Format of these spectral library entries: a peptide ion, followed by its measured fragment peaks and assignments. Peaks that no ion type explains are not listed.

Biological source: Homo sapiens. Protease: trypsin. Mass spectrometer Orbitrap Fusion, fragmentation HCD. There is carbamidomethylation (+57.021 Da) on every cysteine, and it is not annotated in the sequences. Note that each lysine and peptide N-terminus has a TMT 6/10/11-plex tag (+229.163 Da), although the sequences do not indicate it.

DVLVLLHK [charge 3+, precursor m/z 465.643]
213.160; 14 [internal VL]
230.169; 314 [tag ion]
251.149; 39 [internal LH]
257.170; 621 [y2++]
313.712; 52 [y3++]
345.195; 138 [b1+]
370.254; 19 [y4++]
376.274; 754 [y1+]
416.268; 87 [a2+]
444.264; 430 [b2+]
513.332; 649 [y2+]
529.352; 82 [a3+]
557.348; 999 [b3+]
626.416; 213 [y3+]
628.420; 94 [a4+]
656.415; 856 [b4+]
739.504; 92 [y4+]
769.500; 303 [b5+]
882.577; 36 [b6+]
Estimated confidence: high, 99%

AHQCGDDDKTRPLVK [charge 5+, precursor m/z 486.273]
133.043; 169 [immonium C(cam)]
219.636; 344 [b2++]
230.170; 514 [tag ion]
273.212; 208 [a1+]
283.665; 324 [b3++]
301.207; 754 [b1+]
363.681; 57 [b4++]
376.275; 359 [y1+]
410.271; 357 [a2+]
433.967; 369 [y7+++]
438.265; 999 [b2+]
471.819; 56 [y6++]
472.310; 331 [y8+++]
475.343; 284 [y2+]
482.868; 424 [parent-NH3^5]
483.068; 478 [parent-NH3^5 isotope]
483.268; 217 [parent-NH3^5 2nd isotope]
483.467; 142 [parent-NH3^5 3rd isotope]
495.910; 90 [b9+++]
498.705; 55 [b7-NH3++]
507.219; 68 [b7++]
510.651; 231 [y9+++]
548.992; 147 [y10+++]
566.326; 106 [b3+]
568.000; 717 [y11+++]
588.424; 88 [y3+]
621.344; 620 [y12+++]
685.479; 383 [y4+]
Estimated confidence: high, 99%

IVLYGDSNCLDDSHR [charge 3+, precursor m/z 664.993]
133.043; 182 [immonium C(cam)]
136.075; 824 [immonium Y]
158.092; 58 [y1-NH3+]
175.118; 354 [y1+]
202.082; 51 [internal SN]
230.169; 999 [tag ion]
312.177; 63 [y2+]
315.258; 175 [a1+]
336.118; 53 [internal YGD]
343.253; 371 [b1+]
399.208; 372 [y3+]
414.326; 73 [a2+]
442.321; 787 [b2+]
514.234; 250 [y4+]
527.408; 66 [a3+]
555.405; 980 [b3+]
629.260; 405 [y5+]
718.468; 209 [b4+]
742.338; 221 [y6+]
890.516; 257 [b6+]
902.375; 164 [y7+]
977.543; 80 [b7+]
1016.420; 57 [y8+]
1091.589; 63 [b8+]
Estimated confidence: high, 99%

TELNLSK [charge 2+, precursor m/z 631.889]
228.132; 37 [internal LN]
230.169; 999 [tag ion]
303.222; 110 [a1+]
331.216; 197 [b1+]
376.276; 341 [y1+]
432.265; 103 [a2+]
445.295; 44 [y2-H2O+]
460.261; 530 [b2+]
463.309; 294 [y2+]
545.350; 75 [a3+]
573.340; 180 [b3+]
576.391; 164 [y3+]
622.880; 119 [parent-H2O++]
623.379; 128 [parent-NH3++]
659.390; 47 [a4+]
687.385; 452 [b4+]
690.434; 177 [y4+]
772.477; 73 [a5+]
800.476; 231 [b5+]
803.518; 129 [y5+]
887.500; 96 [b6+]
932.555; 173 [y6+]
Estimated confidence: high, 99%